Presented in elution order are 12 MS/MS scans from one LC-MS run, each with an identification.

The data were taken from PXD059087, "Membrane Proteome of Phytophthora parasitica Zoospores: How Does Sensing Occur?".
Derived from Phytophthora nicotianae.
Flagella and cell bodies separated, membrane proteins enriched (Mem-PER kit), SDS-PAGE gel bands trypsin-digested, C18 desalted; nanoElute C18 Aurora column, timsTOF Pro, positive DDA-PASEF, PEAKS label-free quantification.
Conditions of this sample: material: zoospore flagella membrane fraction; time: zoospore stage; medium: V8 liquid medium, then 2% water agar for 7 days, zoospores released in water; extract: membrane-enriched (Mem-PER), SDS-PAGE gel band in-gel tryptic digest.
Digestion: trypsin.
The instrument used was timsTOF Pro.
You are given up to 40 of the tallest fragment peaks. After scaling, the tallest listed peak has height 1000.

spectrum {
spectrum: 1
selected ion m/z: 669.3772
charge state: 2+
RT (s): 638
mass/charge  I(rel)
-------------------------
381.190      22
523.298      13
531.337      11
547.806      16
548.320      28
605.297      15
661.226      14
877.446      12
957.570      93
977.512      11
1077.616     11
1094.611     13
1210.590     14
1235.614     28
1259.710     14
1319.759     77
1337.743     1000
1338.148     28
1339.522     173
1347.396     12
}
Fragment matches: 957.570 is y9, 1094.611 is y10, 547.806 is y10^2, 381.190 is b3, 977.512 is b9, 1077.616 is y10-17, 1337.743 is precursor
Call: KDHPIATVDTLK, highly likely, 90%
Explained intensity: 73%
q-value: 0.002

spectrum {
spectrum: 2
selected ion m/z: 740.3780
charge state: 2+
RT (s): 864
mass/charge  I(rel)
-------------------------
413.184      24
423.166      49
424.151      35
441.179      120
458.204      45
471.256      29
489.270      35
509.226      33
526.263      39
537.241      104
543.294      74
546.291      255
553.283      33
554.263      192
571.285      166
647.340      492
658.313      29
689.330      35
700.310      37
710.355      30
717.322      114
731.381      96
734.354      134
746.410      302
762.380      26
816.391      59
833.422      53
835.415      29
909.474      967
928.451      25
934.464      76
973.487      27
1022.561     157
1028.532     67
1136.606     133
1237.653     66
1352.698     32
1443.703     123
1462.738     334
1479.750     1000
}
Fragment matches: 489.270 is y5, 546.291 is y6, 647.340 is y7, 746.410 is y8, 909.474 is y9, 1022.561 is y10, 1136.606 is y11, 1237.653 is y12, 458.204 is b5, 571.285 is b6, 734.354 is b7, 833.422 is b8, 934.464 is b9, 471.256 is y5-18, 441.179 is b5-17, 553.283 is b6-18, 554.263 is b6-17, 717.322 is b7-17, 816.391 is b8-17, 973.487 is b10-18, 543.294 is a6, 731.381 is precursor-18^2, 1479.750 is precursor
Call: AGNTNIYVTGPASSK, almost certain, 99%
Explained intensity: 82%
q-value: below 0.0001

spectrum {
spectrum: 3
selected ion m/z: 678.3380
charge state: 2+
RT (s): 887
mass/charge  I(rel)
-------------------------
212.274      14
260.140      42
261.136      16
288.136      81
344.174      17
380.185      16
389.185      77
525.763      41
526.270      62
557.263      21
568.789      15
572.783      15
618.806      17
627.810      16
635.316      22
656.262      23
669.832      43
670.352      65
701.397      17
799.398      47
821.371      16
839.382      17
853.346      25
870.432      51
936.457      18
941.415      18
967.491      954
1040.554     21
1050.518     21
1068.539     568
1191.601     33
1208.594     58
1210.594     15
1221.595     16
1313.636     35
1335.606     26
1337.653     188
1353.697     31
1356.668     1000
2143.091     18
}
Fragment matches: 670.352 is y6, 870.432 is y8, 967.491 is y9, 1068.539 is y10, 627.810 is y11^2, 288.136 is b2, 389.185 is b3, 557.263 is b5, 799.398 is b7, 936.457 is b8, 1050.518 is y10-18, 525.763 is y10-18^2, 618.806 is y11-18^2, 260.140 is a2, 669.832 is precursor-17^2
Call: TWTPAELHESGK, almost certain, 99%
Explained intensity: 54%
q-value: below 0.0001

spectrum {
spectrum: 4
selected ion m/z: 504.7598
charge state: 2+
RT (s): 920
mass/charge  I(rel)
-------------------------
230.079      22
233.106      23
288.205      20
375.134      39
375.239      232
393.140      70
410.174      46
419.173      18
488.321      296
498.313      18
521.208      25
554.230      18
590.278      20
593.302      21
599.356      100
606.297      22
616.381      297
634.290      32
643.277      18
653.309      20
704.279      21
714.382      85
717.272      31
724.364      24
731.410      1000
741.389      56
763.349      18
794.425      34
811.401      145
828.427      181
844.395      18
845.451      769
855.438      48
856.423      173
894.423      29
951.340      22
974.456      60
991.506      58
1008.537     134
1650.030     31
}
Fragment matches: 288.205 is y2, 375.239 is y3, 488.321 is y4, 616.381 is y5, 731.410 is y6, 845.451 is y7, 393.140 is b3, 521.208 is b4, 634.290 is b5, 599.356 is y5-17, 714.382 is y6-17, 828.427 is y7-17, 375.134 is b3-18, 230.079 is int(ND)
Call: YNDQISLR, almost certain, 99%
Explained intensity: 74%
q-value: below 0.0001

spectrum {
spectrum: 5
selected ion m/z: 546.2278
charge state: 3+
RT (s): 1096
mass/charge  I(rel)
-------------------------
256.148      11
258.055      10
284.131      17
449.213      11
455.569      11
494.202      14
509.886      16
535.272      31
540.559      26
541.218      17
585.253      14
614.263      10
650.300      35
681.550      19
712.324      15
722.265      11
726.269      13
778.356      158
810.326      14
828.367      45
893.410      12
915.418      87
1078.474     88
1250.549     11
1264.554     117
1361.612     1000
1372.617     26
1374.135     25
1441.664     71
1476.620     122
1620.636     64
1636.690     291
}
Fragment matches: 535.272 is y4, 650.300 is y5, 778.356 is y7, 915.418 is y8, 1078.474 is y9, 1264.554 is y10, 1361.612 is y11, 1476.620 is y12, 722.265 is b5, 494.202 is b8^2, 449.213 is y8-18^2, 258.055 is b2-18, 540.559 is precursor-17^3, 712.324 is int(PWYHGA)
Call: C[Carbamidomethyl]DPWYHGADC[Carbamidomethyl]SLR, almost certain, 99%
Explained intensity: 71%
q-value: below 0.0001

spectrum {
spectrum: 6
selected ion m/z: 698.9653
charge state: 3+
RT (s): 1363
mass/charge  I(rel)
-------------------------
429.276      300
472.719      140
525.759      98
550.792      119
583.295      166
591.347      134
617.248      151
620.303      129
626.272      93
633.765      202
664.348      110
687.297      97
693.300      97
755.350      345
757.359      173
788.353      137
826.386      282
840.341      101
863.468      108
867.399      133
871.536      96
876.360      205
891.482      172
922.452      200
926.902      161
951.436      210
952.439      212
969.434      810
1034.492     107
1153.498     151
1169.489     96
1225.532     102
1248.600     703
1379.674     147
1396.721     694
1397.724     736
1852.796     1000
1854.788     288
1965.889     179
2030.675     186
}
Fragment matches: 583.295 is y4, 755.350 is y6, 826.386 is y7, 876.360 is y16^2, 1852.796 is y17, 926.902 is y17^2, 1965.889 is y18, 626.272 is b12-18^2, 693.300 is precursor-17^3
Call: EITEDEHGGEATAGDFFNR, highly likely, 90%
Explained intensity: 26%
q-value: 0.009

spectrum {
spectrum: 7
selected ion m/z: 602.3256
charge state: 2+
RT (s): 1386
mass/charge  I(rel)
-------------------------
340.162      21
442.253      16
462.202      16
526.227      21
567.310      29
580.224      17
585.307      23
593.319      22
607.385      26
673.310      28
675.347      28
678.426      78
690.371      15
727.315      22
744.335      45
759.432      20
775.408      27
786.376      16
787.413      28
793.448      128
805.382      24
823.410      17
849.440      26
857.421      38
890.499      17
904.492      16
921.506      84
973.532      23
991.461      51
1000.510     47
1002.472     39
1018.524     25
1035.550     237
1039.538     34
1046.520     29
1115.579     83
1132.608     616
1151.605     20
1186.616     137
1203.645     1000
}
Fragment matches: 607.385 is y5, 678.426 is y6, 793.448 is y7, 921.506 is y8, 1035.550 is y9, 1132.608 is y10, 526.227 is b5, 744.335 is b7, 857.421 is b8, 904.492 is y8-17, 1018.524 is y9-17, 1115.579 is y10-17, 727.315 is b7-17, 1039.538 is b10-18, 593.319 is precursor-18^2, 1203.645 is precursor, 340.162 is int(PNQ), 462.202 is int(QDAF)
Call: APNQDAFLLSK, almost certain, 99%
Explained intensity: 79%
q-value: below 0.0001

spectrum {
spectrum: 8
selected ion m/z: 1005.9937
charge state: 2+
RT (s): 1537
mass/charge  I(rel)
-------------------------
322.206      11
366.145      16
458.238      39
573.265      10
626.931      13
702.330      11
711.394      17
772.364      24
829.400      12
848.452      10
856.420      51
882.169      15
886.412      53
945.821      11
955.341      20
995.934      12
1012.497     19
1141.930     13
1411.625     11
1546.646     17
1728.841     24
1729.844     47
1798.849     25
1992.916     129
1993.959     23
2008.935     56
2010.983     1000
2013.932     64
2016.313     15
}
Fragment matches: 458.238 is y4, 573.265 is y5, 772.364 is y7, 886.412 is y8, 1798.849 is y17, 1012.497 is b10, 1411.625 is y13-17, 2010.983 is precursor
Call: LVAALDQGEDINAQDPEGR, highly likely, 90%
Explained intensity: 67%
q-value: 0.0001

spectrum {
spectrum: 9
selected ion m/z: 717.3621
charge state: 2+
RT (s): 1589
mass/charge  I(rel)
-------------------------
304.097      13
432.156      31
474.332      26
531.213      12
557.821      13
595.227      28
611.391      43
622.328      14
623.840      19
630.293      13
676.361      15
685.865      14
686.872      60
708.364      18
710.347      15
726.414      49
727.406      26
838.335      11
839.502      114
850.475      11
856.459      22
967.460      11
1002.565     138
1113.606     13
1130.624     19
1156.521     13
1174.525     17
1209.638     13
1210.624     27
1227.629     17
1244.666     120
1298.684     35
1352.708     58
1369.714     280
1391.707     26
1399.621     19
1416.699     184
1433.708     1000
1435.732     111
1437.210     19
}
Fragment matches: 474.332 is y4, 611.391 is y5, 726.414 is y6, 839.502 is y7, 1002.565 is y8, 1130.624 is y9, 1244.666 is y10, 304.097 is b2, 432.156 is b3, 1174.525 is b9, 1113.606 is y9-17, 1156.521 is b9-18, 1433.708 is precursor
Call: [Acetyl]-M[Oxidation]NQYIDHTLLK, almost certain, 99%
Explained intensity: 59%
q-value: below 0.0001
From protein: deoxyribose-phosphate aldolase (L914_05316, W2NSR2)
Taxon: Phytophthora nicotianae

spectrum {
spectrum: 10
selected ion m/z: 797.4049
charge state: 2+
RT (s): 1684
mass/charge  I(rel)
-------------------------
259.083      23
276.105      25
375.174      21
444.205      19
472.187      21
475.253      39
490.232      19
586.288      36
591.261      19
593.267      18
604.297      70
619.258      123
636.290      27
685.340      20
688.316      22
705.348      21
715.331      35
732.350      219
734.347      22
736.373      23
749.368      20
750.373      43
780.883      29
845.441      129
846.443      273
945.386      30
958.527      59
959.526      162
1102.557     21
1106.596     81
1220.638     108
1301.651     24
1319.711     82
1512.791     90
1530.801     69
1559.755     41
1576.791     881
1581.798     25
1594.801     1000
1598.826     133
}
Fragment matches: 475.253 is y4, 604.297 is y5, 732.350 is y6, 845.441 is y7, 958.527 is y8, 276.105 is b2, 375.174 is b3, 636.290 is b5, 749.368 is b6, 586.288 is y5-18, 715.331 is y6-17, 472.187 is b4-17, 619.258 is b5-17
Call: QM[Oxidation]VNFILQEAQEK, almost certain, 99%
Explained intensity: 20%
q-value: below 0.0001

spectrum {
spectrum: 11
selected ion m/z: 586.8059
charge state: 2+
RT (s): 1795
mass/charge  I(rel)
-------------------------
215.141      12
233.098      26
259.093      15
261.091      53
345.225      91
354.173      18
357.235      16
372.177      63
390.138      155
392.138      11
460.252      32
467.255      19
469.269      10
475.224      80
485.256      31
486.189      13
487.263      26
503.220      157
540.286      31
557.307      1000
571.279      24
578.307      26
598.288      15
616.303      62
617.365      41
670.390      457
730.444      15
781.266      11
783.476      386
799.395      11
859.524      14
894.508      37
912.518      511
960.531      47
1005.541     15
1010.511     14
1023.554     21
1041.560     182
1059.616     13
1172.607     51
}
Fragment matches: 345.225 is y3, 460.252 is y4, 557.307 is y5, 670.390 is y6, 783.476 is y7, 912.518 is y8, 1041.560 is y9, 261.091 is b2, 390.138 is b3, 503.220 is b4, 616.303 is b5, 894.508 is y8-18, 1023.554 is y9-18, 598.288 is b5-18, 233.098 is a2, 475.224 is a4, 1172.607 is precursor, 259.093 is int(EE), 372.177 is int(EEL)
Call: MEELLPDGLR, almost certain, 99%
Explained intensity: 89%
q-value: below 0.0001

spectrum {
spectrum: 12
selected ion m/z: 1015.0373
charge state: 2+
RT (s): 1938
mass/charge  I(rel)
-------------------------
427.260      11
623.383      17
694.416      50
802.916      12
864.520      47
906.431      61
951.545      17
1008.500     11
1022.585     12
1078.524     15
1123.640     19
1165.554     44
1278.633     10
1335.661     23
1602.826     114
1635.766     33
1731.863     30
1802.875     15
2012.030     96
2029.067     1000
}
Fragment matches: 906.431 is y7, 1078.524 is y9, 1165.554 is y10, 1278.633 is y11, 1335.661 is y12, 1602.826 is y15, 1731.863 is y16, 1802.875 is y17, 427.260 is b4, 623.383 is b6, 694.416 is b7, 864.520 is b9, 951.545 is b10, 1022.585 is b11, 1123.640 is b12, 2029.067 is precursor
Call: LLAEPVAGISATPYEDNLR, almost certain, 99%
Explained intensity: 91%
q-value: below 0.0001